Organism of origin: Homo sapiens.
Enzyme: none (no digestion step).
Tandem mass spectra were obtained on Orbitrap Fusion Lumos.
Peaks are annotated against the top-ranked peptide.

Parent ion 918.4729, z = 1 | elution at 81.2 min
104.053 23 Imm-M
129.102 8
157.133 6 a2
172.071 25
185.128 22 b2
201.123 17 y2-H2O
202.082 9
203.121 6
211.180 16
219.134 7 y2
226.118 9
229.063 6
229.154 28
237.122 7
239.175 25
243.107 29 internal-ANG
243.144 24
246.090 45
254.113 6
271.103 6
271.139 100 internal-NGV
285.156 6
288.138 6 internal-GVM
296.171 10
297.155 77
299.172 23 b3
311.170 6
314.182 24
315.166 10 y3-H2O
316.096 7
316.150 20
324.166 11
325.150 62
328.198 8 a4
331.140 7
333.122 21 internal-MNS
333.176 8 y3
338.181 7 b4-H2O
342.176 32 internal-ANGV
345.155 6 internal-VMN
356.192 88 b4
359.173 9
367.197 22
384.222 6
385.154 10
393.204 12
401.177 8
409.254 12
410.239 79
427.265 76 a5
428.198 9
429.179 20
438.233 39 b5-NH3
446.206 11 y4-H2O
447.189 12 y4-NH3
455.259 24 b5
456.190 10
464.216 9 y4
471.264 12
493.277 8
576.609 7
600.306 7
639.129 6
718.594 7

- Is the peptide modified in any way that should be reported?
  Modifications to report: none.

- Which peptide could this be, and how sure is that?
  1. LANGVMNSL (0.99)

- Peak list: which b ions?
  b2, b3, b4 and b5.

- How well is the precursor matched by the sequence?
  That is an error of +1.7 ppm, since the calculated m/z is 918.4713.

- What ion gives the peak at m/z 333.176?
  m/z 333.176 is assigned as y3, that is, the last 3 residues (NSL), charge 1+.

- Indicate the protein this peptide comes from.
  ADP-ribosylation factor GTPase-activating protein 2 (ARFGAP2, Q8N6H7), residues 506 to 514.